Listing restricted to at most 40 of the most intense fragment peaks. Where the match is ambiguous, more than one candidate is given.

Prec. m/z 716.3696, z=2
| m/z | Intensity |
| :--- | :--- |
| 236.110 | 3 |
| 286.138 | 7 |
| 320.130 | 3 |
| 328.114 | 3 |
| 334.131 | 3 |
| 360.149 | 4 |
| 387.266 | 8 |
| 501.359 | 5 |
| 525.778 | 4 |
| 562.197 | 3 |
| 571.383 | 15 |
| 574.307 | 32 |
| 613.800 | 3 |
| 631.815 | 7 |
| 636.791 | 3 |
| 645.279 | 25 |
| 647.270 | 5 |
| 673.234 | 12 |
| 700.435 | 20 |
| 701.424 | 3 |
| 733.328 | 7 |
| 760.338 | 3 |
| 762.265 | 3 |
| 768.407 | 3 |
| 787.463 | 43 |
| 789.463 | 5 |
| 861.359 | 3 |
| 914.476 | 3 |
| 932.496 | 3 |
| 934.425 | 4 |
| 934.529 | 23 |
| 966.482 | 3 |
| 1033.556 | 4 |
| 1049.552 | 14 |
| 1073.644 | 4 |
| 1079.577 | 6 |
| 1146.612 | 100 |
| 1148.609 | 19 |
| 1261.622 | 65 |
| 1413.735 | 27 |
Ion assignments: y3 +IVR at 387.266, y5 +AL at 571.383, y6 +E at 700.435, y7 +S at 787.463, y8 +F at 934.529, y9 +D at 1049.552, y10 +P at 1146.612, y11 +D at 1261.622, b3 +GID at 286.138, b6 +PDF at 645.279, b8 +SE at 861.359, DPD internal at 328.114
Suggested sequence: GIDPDFSEALIVR (confidence 0.99)
Mods: none; Formula: C64H102N16O21; Share of listed intensity explained: 64%; Bond coverage: 8 of 12; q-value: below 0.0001; Source protein: GTP-binding protein (PDIGIT_LOCUS6480, A0A9W4XUK9); Position in protein: 281-293; Protein's organism: Periconia digitata

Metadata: Species: Periconia digitata. Sample details: strain: Y3 (CNCM I-4278); material: mycelium. Digestion protease: trypsin. Instrument for these spectra: timsTOF Pro.